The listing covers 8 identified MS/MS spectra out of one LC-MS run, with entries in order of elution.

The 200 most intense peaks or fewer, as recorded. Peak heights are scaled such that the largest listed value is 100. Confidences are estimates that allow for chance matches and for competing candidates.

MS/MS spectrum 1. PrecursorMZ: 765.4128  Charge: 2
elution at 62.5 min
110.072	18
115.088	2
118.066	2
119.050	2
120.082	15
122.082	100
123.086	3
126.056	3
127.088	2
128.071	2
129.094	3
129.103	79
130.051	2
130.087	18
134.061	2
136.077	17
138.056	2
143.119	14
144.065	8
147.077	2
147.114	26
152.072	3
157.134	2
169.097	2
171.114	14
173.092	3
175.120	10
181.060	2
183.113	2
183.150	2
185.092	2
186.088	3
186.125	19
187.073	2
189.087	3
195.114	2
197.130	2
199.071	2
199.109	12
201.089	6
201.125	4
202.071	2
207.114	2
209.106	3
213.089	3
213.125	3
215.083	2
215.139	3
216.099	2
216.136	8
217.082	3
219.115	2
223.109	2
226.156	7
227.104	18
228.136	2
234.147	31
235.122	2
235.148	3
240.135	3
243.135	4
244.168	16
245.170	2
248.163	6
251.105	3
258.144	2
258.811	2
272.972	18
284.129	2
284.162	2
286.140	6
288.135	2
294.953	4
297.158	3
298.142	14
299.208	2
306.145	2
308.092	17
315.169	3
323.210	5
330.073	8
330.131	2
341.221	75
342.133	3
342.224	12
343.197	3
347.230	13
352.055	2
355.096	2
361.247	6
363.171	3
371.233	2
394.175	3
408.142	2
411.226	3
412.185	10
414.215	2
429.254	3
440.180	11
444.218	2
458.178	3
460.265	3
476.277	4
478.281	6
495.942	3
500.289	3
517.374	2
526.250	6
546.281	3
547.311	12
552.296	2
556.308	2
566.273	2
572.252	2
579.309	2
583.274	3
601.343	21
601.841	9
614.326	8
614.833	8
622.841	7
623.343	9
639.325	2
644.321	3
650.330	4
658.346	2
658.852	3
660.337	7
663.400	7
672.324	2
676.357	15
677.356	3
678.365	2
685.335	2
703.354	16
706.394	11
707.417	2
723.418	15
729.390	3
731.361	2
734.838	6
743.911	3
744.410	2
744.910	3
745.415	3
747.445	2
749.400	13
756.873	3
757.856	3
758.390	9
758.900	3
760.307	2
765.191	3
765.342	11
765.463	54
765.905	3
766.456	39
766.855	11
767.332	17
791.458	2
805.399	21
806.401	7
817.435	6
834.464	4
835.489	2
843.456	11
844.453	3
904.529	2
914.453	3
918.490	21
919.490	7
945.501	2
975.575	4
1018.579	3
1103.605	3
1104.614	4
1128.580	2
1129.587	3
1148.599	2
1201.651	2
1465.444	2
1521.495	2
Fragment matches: 147.114 (y1), 244.168 (y2), 341.221 (y3), 478.281 (y4), 706.394 (y6), 834.464 (y7), 1018.579 (y9), 622.841 (y11^2+), 171.114 (b2), 286.140 (b3), 583.274 (b6), 129.103 (y1-18), 130.087 (y1-17), 226.156 (y2-18), 323.210 (y3-18), 817.435 (y7-17), 614.326 (y11-17^2+), 143.119 (a2), 258.144 (a3), 298.142 (internal-PEA), 342.133 (internal-DPE), 411.226 (internal-PEAL), 110.072 (immonium H), 245.170 (y2 iso1), 342.224 (y3 iso1), 614.833 (y11-17^2+ iso1), 623.343 (y11^2+ iso1)
Hits:
- GLDPEALQGK(carb)HPPK	probable
Modifications: carbamylation on K10; Monoisotopic mass: 1528.7998 Da; Matched intensity: 28%; Bonds covered: 10 of 13; Order taken from the database: G1-L2, P4-E5, G9-K10

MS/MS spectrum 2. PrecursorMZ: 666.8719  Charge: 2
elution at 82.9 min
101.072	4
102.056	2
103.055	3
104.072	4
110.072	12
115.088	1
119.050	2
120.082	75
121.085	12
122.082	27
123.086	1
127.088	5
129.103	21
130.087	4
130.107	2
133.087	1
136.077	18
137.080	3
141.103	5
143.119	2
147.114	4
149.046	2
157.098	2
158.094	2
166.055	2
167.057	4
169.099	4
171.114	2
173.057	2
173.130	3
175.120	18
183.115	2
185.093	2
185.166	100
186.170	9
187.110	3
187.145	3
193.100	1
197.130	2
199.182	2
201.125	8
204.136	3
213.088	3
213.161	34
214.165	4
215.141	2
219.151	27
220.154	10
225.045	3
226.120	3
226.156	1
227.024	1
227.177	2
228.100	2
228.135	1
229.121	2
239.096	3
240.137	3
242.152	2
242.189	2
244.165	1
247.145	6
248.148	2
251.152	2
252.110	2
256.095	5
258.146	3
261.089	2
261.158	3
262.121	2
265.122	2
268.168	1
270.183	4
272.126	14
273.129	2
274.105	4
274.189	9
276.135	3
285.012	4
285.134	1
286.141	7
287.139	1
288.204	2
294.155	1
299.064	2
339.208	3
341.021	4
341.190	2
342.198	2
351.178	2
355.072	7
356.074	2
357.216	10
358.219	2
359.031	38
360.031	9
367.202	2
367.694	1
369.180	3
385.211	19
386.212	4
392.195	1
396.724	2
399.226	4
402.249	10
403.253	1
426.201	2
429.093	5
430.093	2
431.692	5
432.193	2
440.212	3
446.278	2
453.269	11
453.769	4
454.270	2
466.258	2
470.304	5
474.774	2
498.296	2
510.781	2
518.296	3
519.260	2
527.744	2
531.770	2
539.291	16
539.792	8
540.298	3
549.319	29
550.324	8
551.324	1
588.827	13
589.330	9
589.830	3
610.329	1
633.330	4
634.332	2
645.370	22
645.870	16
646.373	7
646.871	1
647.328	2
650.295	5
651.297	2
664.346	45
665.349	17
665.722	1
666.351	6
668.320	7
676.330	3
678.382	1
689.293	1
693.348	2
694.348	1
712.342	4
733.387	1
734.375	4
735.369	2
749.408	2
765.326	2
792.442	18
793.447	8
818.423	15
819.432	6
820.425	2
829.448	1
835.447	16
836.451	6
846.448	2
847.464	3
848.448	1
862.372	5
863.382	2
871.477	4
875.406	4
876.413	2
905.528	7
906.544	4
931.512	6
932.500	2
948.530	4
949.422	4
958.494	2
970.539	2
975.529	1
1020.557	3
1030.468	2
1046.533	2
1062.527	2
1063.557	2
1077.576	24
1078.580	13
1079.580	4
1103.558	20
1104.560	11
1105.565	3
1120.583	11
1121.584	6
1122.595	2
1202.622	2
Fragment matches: 175.120 (y1), 274.189 (y2), 402.249 (y3), 549.319 (y4), 664.346 (y5), 835.447 (y6), 948.530 (y7), 474.774 (y7^2+), 1063.557 (y8), 1120.583 (y9), 610.329 (y10^2+), 213.161 (b2), 270.183 (b3), 385.211 (b4), 498.296 (b5), 158.094 (y1-17), 818.423 (y6-17), 931.512 (y7-17), 1046.533 (y8-17), 1103.558 (y9-17), 1202.622 (y10-17), 367.202 (b4-18), 185.166 (a2), 242.189 (a3), 357.216 (a4), 470.304 (a5), 129.103 (internal-VG-28), 157.098 (internal-VG), 173.057 (internal-GD), 201.125 (internal-DI-28), 228.135 (internal-QV), 229.121 (internal-DI), 272.126 (internal-VGD), 276.135 (internal-FQ), 286.141 (internal-GDI), 287.139 (internal-K(carb)D), 101.072 (immonium Q), 120.082 (immonium F), 121.085 (immonium F iso1), 130.107 (internal-VG-28 iso1), 186.170 (a2 iso1), 214.165 (b2 iso1), 273.129 (internal-VGD iso1), 358.219 (a4 iso1), 386.212 (b4 iso1), 403.253 (y3 iso1), 550.324 (y4 iso1), 551.324 (y4 iso2), 665.349 (y5 iso1), 666.351 (y5 iso2), 819.432 (y6-17 iso1), 836.451 (y6 iso1), 1104.560 (y9-17 iso1), 1105.565 (y9-17 iso2), 1121.584 (y9 iso1), 1122.595 (y9 iso2)
Hits:
- IVGDIK(carb)DFQVR	probable
Modifications: carbamylation on K6; Monoisotopic mass: 1331.7197 Da; Matched intensity: 49%; Bonds covered: 10 of 10; Order taken from the database: none

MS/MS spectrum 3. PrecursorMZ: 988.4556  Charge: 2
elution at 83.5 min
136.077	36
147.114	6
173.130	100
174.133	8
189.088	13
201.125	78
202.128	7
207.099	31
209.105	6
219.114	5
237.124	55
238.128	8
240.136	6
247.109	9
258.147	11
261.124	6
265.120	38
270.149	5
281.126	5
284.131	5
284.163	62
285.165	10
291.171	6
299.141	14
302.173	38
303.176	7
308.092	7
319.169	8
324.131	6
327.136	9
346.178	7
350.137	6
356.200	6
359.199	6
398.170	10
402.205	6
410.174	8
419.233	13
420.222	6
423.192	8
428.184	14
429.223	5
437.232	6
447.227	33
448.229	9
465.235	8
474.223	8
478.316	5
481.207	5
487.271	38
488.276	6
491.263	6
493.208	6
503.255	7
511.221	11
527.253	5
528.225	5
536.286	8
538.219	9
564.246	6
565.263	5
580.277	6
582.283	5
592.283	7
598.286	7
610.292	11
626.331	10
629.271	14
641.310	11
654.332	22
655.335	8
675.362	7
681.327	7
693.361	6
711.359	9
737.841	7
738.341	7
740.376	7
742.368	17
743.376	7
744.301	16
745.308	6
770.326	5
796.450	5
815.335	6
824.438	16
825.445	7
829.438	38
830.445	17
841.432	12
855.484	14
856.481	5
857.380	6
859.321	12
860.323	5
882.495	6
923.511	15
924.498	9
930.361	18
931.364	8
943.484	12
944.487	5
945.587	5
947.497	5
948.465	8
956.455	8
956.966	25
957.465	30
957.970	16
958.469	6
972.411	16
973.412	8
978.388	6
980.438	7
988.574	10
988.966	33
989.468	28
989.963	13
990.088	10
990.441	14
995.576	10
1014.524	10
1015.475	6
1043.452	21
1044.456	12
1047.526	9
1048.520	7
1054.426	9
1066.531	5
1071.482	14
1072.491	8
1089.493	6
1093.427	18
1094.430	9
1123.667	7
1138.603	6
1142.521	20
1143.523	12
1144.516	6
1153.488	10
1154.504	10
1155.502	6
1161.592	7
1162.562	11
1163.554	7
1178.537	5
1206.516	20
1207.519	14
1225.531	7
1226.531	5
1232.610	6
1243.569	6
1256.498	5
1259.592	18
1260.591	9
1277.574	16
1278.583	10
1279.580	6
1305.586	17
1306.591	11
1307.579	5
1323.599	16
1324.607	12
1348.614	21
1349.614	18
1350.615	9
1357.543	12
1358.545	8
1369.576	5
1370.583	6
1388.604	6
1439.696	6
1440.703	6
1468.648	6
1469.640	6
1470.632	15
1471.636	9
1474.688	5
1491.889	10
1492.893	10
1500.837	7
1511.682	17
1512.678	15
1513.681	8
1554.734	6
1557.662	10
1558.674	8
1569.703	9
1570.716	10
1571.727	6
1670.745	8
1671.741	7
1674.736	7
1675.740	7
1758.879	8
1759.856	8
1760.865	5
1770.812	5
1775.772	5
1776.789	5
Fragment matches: 207.099 (y2), 1047.526 (y10), 1277.574 (y12), 1348.614 (y13), 1511.682 (y14), 1674.736 (y15), 1775.772 (y16), 201.125 (b2), 302.173 (b3), 465.235 (b4), 1557.662 (b14), 1670.745 (b15), 189.088 (y2-18), 284.163 (b3-18), 447.227 (b4-18), 610.292 (b5-18), 681.327 (b6-18), 770.326 (b14-18^2+), 173.130 (a2), 324.131 (internal-HAD), 350.137 (internal-YAD), 410.174 (internal-TYY-18), 428.184 (internal-TYY), 527.253 (internal-VTYY), 136.077 (immonium Y), 174.133 (a2 iso1), 202.128 (b2 iso1), 285.165 (b3-18 iso1), 303.176 (b3 iso1), 448.229 (b4-18 iso1), 1048.520 (y10 iso1), 1278.583 (y12 iso1), 1279.580 (y12 iso2), 1349.614 (y13 iso1), 1350.615 (y13 iso2), 1512.678 (y14 iso1), 1513.681 (y14 iso2), 1558.674 (b14 iso1), 1671.741 (b15 iso1), 1675.740 (y15 iso1), 1776.789 (y16 iso1)
Hits:
- TVTYYADDTGFHADIVTS	confident
Modifications: none; Monoisotopic mass: 1974.8847 Da; Matched intensity: 30%; Bonds covered: 9 of 17; Protein: Cuticular protein, putative (8026846, B7PA48); Peptide ends: one end was not made by the enzyme; Order taken from the database: T1-V2, T9-D14, T17-S18

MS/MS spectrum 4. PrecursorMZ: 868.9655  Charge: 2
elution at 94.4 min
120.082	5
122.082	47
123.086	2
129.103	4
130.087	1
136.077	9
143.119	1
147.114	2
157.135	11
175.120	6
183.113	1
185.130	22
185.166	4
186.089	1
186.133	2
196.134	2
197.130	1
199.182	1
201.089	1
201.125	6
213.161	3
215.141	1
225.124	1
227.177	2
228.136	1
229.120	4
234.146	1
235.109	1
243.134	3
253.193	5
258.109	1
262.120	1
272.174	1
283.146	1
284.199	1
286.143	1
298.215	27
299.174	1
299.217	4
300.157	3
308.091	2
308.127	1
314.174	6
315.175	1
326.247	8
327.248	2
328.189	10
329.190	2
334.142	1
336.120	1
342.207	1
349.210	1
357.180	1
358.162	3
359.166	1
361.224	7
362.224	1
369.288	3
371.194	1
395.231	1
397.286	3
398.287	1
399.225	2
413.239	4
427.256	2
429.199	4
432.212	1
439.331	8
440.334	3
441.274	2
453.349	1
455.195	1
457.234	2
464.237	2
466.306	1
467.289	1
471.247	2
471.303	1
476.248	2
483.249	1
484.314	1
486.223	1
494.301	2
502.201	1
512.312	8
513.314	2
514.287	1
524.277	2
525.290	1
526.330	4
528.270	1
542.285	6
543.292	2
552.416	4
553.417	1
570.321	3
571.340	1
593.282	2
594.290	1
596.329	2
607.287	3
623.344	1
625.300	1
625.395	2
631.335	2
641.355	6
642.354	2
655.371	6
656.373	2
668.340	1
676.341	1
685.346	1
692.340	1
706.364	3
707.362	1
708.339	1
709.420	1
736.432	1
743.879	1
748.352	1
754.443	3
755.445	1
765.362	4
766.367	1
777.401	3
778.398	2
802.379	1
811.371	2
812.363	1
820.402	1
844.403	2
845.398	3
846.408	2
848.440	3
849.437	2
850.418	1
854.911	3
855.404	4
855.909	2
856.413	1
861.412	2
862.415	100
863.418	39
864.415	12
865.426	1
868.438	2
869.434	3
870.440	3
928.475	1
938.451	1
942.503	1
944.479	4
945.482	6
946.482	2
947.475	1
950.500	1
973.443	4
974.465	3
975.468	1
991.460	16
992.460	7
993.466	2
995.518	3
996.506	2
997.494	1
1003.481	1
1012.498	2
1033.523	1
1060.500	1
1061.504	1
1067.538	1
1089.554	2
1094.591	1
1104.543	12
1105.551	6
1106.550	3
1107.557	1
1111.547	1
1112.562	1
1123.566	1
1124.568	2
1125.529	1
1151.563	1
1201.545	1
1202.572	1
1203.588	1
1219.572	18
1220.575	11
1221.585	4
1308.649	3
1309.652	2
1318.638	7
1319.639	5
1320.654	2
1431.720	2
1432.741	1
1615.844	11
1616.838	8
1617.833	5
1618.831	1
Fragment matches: 147.114 (y1), 349.210 (y3), 464.237 (y4), 593.282 (y5), 706.364 (y6), 777.401 (y7), 848.440 (y8), 995.518 (y9), 1123.566 (y10), 1308.649 (y12), 185.130 (b2), 314.174 (b3), 427.256 (b4), 129.103 (y1-18), 130.087 (y1-17), 157.135 (a2), 120.082 (immonium F), 186.133 (b2 iso1), 315.175 (b3 iso1), 594.290 (y5 iso1), 707.362 (y6 iso1), 778.398 (y7 iso1), 849.437 (y8 iso1), 1124.568 (y10 iso1), 1309.652 (y12 iso1)
Hits:
- LAELGQQFAALEDTTK selected as M+2	probable
Modifications: none; Monoisotopic mass: 1733.8836 Da; Matched intensity: 12%; Bonds covered: 12 of 15; Order taken from the database: L1-A2, G5-Q6

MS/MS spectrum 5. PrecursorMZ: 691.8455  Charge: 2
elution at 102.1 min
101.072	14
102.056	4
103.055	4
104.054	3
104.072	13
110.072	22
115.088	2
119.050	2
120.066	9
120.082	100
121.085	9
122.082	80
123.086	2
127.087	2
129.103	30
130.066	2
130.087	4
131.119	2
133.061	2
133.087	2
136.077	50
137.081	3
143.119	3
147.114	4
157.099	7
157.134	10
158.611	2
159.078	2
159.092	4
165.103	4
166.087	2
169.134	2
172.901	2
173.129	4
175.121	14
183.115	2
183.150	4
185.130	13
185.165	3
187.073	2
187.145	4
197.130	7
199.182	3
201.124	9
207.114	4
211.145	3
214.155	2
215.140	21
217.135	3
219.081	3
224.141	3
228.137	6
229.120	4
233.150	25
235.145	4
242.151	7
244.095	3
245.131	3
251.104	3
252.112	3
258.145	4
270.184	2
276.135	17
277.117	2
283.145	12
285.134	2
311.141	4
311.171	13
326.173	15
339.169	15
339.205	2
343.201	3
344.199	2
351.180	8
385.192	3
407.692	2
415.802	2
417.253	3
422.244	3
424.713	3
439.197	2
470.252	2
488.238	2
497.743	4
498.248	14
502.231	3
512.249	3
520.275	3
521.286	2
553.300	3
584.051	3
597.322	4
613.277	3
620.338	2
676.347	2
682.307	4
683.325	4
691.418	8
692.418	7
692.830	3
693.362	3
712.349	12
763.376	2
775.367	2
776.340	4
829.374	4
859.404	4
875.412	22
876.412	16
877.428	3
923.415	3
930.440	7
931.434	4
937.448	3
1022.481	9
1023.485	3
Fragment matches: 120.066 (y1), 233.150 (y2), 351.180 (b3), 498.248 (b4), 597.322 (b5), 712.349 (b6), 875.412 (b7), 1022.481 (b8), 102.056 (y1-18), 215.140 (y2-18), 343.201 (y3-18), 470.252 (a4), 683.325 (parent-17^2+), 101.072 (immonium Q), 110.072 (immonium H), 120.082 (immonium F), 136.077 (immonium Y), 121.085 (immonium F iso1), 137.081 (immonium Y iso1), 876.412 (b7 iso1), 1023.485 (b8 iso1)
Hits:
- VNHFVDYFQLT	confident
Modifications: none; Monoisotopic mass: 1381.6667 Da; Matched intensity: 41%; Bonds covered: 8 of 10; Protein: Hemelipoglycoprotein, putative (IscW_ISCW021709, B7Q406); Peptide ends: one end was not made by the enzyme; Order taken from the database: V1-H3

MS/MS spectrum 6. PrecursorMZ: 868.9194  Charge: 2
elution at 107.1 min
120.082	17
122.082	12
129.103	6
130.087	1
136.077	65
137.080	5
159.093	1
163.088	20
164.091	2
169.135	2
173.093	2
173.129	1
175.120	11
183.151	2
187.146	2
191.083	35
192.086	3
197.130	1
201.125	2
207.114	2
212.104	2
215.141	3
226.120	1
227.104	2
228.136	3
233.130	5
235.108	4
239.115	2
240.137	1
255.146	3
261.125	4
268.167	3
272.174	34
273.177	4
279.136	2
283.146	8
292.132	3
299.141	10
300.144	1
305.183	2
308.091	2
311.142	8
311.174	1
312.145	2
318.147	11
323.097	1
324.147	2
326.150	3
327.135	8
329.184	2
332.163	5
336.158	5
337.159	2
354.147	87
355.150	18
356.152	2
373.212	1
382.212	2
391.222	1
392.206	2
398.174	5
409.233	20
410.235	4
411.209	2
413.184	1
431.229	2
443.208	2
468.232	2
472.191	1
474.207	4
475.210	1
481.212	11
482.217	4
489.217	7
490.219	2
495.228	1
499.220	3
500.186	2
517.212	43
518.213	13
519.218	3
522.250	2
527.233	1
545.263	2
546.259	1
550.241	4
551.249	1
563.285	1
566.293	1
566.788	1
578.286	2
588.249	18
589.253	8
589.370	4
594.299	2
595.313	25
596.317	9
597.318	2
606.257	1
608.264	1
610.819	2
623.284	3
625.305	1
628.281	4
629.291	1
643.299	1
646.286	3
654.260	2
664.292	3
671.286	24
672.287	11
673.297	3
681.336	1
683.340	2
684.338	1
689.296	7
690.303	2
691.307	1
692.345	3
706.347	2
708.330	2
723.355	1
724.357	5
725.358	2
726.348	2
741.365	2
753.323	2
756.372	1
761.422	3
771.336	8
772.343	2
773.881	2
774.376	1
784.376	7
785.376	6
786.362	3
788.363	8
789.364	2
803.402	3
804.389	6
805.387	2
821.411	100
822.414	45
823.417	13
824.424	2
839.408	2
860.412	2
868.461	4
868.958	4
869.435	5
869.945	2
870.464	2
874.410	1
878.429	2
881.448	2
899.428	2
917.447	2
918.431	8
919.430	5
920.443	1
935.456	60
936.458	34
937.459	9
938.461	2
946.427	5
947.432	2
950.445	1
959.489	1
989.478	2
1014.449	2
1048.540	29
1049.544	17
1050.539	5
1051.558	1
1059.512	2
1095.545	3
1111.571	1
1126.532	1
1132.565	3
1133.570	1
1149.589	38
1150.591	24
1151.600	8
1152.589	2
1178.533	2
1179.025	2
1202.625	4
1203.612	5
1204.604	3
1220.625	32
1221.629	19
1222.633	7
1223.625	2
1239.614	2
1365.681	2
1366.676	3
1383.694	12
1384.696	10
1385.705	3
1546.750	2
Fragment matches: 175.120 (y1), 272.174 (y2), 409.233 (y3), 595.313 (y4), 724.357 (y5), 821.411 (y6), 411.209 (y6^2+), 935.456 (y7), 468.232 (y7^2+), 1048.540 (y8), 1149.589 (y9), 1220.625 (y10), 610.819 (y10^2+), 1383.694 (y11), 692.345 (y11^2+), 1546.750 (y12), 773.881 (y12^2+), 191.083 (b1), 354.147 (b2), 517.212 (b3), 588.249 (b4), 689.296 (b5), 255.146 (y2-17), 391.222 (y3-18), 392.206 (y3-17), 578.286 (y4-17), 706.347 (y5-18), 803.402 (y6-18), 804.389 (y6-17), 917.447 (y7-18), 918.431 (y7-17), 1132.565 (y9-17), 566.293 (y9-18^2+), 1202.625 (y10-18), 1365.681 (y11-18), 683.340 (y11-18^2+), 671.286 (b5-18), 784.376 (b6-18), 163.088 (a1), 326.150 (a2), 489.217 (a3), 860.412 (parent-17^2+), 173.093 (internal-AT), 187.146 (internal-TL-28), 197.130 (internal-TL-18), 207.114 (internal-YA-28), 212.104 (internal-NP), 215.141 (internal-TL), 227.104 (internal-PE), 228.136 (internal-LN), 235.108 (internal-YA), 299.141 (internal-YY-28), 311.174 (internal-TLN-18), 318.147 (internal-YAT-18), 324.147 (internal-WH), 327.135 (internal-YY), 329.184 (internal-TLN), 336.158 (internal-YAT), 398.174 (internal-YYA), 413.184 (internal-PEW), 499.220 (internal-YYAT), 550.241 (internal-PEWH), 120.082 (immonium F), 136.077 (immonium Y), 159.093 (immonium W), 137.080 (immonium Y iso1), 164.091 (a1 iso1), 192.086 (b1 iso1), 273.177 (y2 iso1), 300.144 (internal-YY-28 iso1), 337.159 (internal-YAT iso1), 355.150 (b2 iso1), 356.152 (b2 iso2), 410.235 (y3 iso1), 490.219 (a3 iso1), 518.213 (b3 iso1), 519.218 (b3 iso2), 551.249 (internal-PEWH iso1), 589.253 (b4 iso1), 596.317 (y4 iso1), 597.318 (y4 iso2), 672.287 (b5-18 iso1), 673.297 (b5-18 iso2), 690.303 (b5 iso1), 691.307 (b5 iso2), 725.358 (y5 iso1), 774.376 (y12^2+ iso1), 785.376 (b6-18 iso1), 805.387 (y6-17 iso1), 822.414 (y6 iso1), 823.417 (y6 iso2), 824.424 (y6 iso3), 919.430 (y7-17 iso1), 936.458 (y7 iso1), 937.459 (y7 iso2), 938.461 (y7 iso3), 1049.544 (y8 iso1), 1050.539 (y8 iso2), 1133.570 (y9-17 iso1), 1150.591 (y9 iso1), 1151.600 (y9 iso2), 1221.629 (y10 iso1), 1222.633 (y10 iso2), 1384.696 (y11 iso1), 1385.705 (y11 iso2)
Hits:
- (carb)-FYYATLNPEWHPR	probable
Modifications: carbamylation on the N-terminus; Monoisotopic mass: 1735.8107 Da; Matched intensity: 83%; Bonds covered: 12 of 12; Order taken from the database: none

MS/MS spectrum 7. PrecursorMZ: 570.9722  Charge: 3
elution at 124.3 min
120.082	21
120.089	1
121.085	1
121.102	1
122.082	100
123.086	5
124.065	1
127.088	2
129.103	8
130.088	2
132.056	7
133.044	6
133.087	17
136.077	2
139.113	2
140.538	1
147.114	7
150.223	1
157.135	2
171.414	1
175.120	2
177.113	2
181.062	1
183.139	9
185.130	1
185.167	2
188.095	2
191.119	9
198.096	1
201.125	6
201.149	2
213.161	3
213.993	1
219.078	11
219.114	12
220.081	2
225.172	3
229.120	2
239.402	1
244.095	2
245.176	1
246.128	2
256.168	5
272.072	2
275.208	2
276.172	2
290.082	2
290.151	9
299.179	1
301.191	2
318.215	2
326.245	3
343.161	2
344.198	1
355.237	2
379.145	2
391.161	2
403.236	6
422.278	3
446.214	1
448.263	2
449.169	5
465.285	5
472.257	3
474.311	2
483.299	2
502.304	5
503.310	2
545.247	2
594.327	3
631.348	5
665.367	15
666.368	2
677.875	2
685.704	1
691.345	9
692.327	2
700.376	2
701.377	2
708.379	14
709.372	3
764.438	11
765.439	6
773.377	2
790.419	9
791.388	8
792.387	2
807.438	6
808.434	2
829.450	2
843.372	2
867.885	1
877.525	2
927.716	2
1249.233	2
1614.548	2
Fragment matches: 147.114 (y1), 318.215 (y2), 465.285 (y3), 594.327 (y4), 807.438 (y6), 219.114 (b2), 290.151 (b3), 403.236 (b4), 502.304 (b5), 631.348 (b6), 129.103 (y1-18), 130.088 (y1-17), 301.191 (y2-17), 691.345 (y5-17), 790.419 (y6-17), 191.119 (a2), 474.311 (a5), 256.168 (internal-AAL), 343.161 (internal-VNE), 355.237 (internal-AALV), 391.161 (internal-NEF), 120.082 (immonium F), 133.044 (immonium C(cam)), 121.085 (immonium F iso1), 503.310 (b5 iso1), 808.434 (y6 iso1)
Hits:
- FAALVEC(cam)IVNEFK(carb)K	probable
Modifications: carbamidomethylation on C7 and carbamylation on K13; Monoisotopic mass: 1709.8811 Da; Matched intensity: 31%; Bonds covered: 10 of 13; Protein: Putative conserved secreted protein (A0A4D5RMX9); Order taken from the database: F1-A2, C7-I8, V9-N10

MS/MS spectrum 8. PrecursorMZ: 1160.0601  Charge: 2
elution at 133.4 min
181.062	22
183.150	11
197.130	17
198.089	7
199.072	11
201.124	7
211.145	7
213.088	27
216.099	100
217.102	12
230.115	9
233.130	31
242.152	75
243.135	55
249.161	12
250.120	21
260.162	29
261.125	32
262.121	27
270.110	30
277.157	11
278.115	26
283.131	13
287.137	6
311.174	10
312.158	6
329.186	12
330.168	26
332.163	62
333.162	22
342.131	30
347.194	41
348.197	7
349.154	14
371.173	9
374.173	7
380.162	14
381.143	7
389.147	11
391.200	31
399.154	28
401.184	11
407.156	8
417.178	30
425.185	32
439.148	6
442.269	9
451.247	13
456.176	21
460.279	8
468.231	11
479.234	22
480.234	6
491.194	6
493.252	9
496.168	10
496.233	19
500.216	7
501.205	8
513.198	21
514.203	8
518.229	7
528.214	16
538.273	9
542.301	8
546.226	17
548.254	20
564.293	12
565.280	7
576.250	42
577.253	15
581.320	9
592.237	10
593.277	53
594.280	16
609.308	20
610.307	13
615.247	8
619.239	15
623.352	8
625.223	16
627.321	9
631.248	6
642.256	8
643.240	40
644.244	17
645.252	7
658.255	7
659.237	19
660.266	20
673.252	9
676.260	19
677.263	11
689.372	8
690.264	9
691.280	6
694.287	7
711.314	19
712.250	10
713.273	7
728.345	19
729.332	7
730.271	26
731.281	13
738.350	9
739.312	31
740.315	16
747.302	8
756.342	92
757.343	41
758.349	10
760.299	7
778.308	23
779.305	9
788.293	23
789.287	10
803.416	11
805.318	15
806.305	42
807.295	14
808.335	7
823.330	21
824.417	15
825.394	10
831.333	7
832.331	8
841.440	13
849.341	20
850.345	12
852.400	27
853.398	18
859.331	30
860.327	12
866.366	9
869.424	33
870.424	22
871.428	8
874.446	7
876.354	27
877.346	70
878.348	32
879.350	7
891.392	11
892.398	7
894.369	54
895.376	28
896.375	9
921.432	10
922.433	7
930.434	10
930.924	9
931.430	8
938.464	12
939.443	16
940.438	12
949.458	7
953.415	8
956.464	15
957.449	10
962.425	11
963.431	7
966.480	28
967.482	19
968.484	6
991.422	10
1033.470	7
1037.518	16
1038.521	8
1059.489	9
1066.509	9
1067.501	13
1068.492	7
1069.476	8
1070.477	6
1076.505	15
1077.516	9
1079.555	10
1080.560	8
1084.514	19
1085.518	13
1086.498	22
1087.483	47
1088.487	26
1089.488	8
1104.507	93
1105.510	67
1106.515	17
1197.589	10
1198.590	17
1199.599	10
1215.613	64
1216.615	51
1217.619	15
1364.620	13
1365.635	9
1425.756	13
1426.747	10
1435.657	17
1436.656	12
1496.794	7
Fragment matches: 260.162 (y2), 347.194 (y3), 460.279 (y4), 1215.613 (y10), 1425.756 (y12), 1496.794 (y13), 417.178 (b4), 546.226 (b5), 660.266 (b6), 823.330 (b7), 894.369 (b8), 991.422 (b9), 1104.507 (b10), 1364.620 (b12), 1435.657 (b13), 242.152 (y2-18), 243.135 (y2-17), 329.186 (y3-18), 330.168 (y3-17), 442.269 (y4-18), 938.464 (y8-17), 1198.590 (y10-17), 528.214 (b5-18), 642.256 (b6-18), 643.240 (b6-17), 805.318 (b7-18), 806.305 (b7-17), 876.354 (b8-18), 877.346 (b8-17), 1086.498 (b10-18), 1087.483 (b10-17), 518.229 (a5), 963.431 (a9), 1076.505 (a10), 270.110 (internal-GPD), 332.163 (internal-YAP), 342.131 (internal-PDE), 349.154 (internal-NYA), 389.147 (internal-ENY-18), 391.200 (internal-NYL), 399.154 (internal-GPDE), 407.156 (internal-ENY), 425.185 (internal-FNY), 456.176 (internal-PDEN), 479.234 (internal-PYAF), 542.301 (internal-PIPYA), 593.277 (internal-PYAFN), 619.239 (internal-PDENY), 689.372 (internal-PIPYAF), 756.342 (internal-PYAFNY), 348.197 (y3 iso1), 480.234 (internal-PYAF iso1), 594.280 (internal-PYAFN iso1), 644.244 (b6-17 iso1), 645.252 (b6-17 iso2), 757.343 (internal-PYAFNY iso1), 758.349 (internal-PYAFNY iso2), 878.348 (b8-17 iso1), 879.350 (b8-17 iso2), 895.376 (b8 iso1), 896.375 (b8 iso2), 1077.516 (a10 iso1), 1088.487 (b10-17 iso1), 1089.488 (b10-17 iso2), 1105.510 (b10 iso1), 1106.515 (b10 iso2), 1199.599 (y10-17 iso1), 1216.615 (y10 iso1), 1217.619 (y10 iso2), 1365.635 (b12 iso1), 1426.747 (y12 iso1), 1436.656 (b13 iso1)
Hits:
- FGPDENYAPIPYAFNYLSQL	confident
Modifications: none; Monoisotopic mass: 2318.0895 Da; Matched intensity: 51%; Bonds covered: 12 of 19; Protein: Cuticular protein, putative (IscW_ISCW024407, B7PPI1); Peptide ends: one end was not made by the enzyme; Order taken from the database: F1-D4, P11-Y12, F14-Y16, Q19-L20

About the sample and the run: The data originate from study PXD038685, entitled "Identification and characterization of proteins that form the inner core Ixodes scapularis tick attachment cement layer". Organisms in this study: Ixodes scapularis and Oryctolagus cuniculus. The study identifies proteins forming the inner core layer of Ixodes scapularis attachment cement, aiming to find targets whose disruption would prevent tick feeding. Cement was isolated by laser-capture microdissection from cryosections of rabbit skin biopsies at sites where adult female ticks had been attached for 6 h or 24 h, and proteins were identified by LC-MS/MS, with unfed tick mouthparts used for comparison. Recorded for this sample: extract: urea protein extract, trypsin digest. The protein sample was treated with trypsin for digestion. Acquisition was done on Q Exactive HF.